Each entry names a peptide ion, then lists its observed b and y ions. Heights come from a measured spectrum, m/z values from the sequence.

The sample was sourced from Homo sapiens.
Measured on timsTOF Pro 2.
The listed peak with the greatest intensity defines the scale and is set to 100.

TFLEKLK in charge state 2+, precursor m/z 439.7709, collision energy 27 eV
249.123 23 b2
260.197 16 y2
362.207 18 b3
388.292 18 y3
491.250 17 b4
517.334 50 y4
619.345 14 b5
630.419 100 y5
732.429 15 b6
777.487 17 y6

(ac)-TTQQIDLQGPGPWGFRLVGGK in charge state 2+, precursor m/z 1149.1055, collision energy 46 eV
373.172 50 b3
473.308 100 y5
501.230 75 b4
614.314 50 b5
842.425 30 b7
970.484 52 b8
1116.631 54 y10
1270.705 38 y12
1455.786 24 y14

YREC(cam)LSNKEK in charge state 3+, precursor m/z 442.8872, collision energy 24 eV
303.166 100 y5 2+
449.214 8 b3
518.293 91 y4
605.325 59 y5
609.245 51 b4
718.409 58 y6

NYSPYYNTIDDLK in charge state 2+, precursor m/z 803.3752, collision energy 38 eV
278.114 100 b2
365.146 26 b3
490.251 21 y4
603.335 24 y5
625.262 18 b5
704.383 22 y6
788.325 20 b6
818.425 38 y7
981.489 32 y8
1003.416 10 b8
1116.500 14 b9
1144.552 61 y9
1241.605 44 y10
1328.637 20 y11
1346.554 11 b11

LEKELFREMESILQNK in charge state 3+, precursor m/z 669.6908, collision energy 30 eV
389.214 28 y3
500.271 37 b4
502.298 48 y4
523.287 53 b8 2+
588.808 60 b9 2+
613.356 67 b5
624.324 61 y10 2+
653.329 46 b10 2+
696.845 34 b11 2+
697.858 51 y11 2+
702.414 57 y6
753.387 41 b12 2+
754.401 66 y12 2+
818.922 100 y13 2+
831.457 28 y7
873.958 53 b14 2+
882.969 66 y14 2+
947.491 75 y15 2+
962.498 55 y8
1305.651 37 b10
1507.794 33 y12

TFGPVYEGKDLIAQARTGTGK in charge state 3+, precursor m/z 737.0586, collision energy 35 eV
306.145 48 b3
490.248 5 b9 2+
502.266 48 b5
547.761 52 b10 2+
604.303 87 b11 2+
619.352 30 y6
660.845 66 b12 2+
665.329 54 b6
679.891 66 y13 2+
690.389 78 y7
708.402 41 y14 2+
772.923 100 y15 2+
794.372 40 b7
818.448 50 y8
854.455 79 y16 2+
889.485 24 y9
952.515 53 y18 2+
952.997 66 b18 2+
981.026 84 y19 2+
1002.569 39 y10
1054.560 63 y20 2+
1094.515 12 b10
1115.653 38 y11
1207.599 36 b11
1230.680 47 y12

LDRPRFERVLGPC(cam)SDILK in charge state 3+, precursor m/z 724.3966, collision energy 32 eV
373.281 75 y3
535.796 100 b8 2+
629.353 74 y11 2+
718.910 73 b12 2+
785.442 56 b6
899.954 93 b15 2+
914.484 64 b7
1013.039 44 b17 2+
1101.597 67 y10

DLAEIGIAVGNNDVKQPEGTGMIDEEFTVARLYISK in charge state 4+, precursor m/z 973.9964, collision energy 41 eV
229.118 42 b2
347.229 11 y3
429.198 41 b4
542.282 100 b5
599.304 49 b6
712.388 18 b7
783.425 26 b8
819.428 24 b16 2+
842.451 28 y14 2+
850.515 26 y7
882.493 20 b9
936.482 32 y16 2+
1128.564 46 y20 2+
1381.696 4 b14

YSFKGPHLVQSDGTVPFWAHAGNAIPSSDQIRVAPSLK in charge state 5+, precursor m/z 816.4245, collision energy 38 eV
251.103 49 b2
398.171 80 b3
409.203 65 b7 2+
442.290 95 y8 2+
444.282 62 y4
465.745 88 b8 2+
506.319 51 y9 2+
515.279 98 b9 2+
515.319 42 y5
526.266 35 b4
579.309 97 b10 2+
622.825 59 b11 2+
680.338 76 b12 2+
680.340 70 b6
699.391 100 y13 2+
755.933 6 y14 2+
759.373 43 b14 2+
791.452 67 y15 2+
808.907 67 b15 2+
817.399 32 b7
876.984 72 y17 2+
883.572 48 y8
930.483 14 b8
930.968 66 b17 2+
981.032 16 y19 2+
1016.550 66 y20 2+
1029.552 41 b9
1059.526 74 b19 2+
1163.574 30 b21 2+
1231.651 62 y23 2+
1284.625 61 b24 2+
1397.775 48 y13
1416.691 25 b13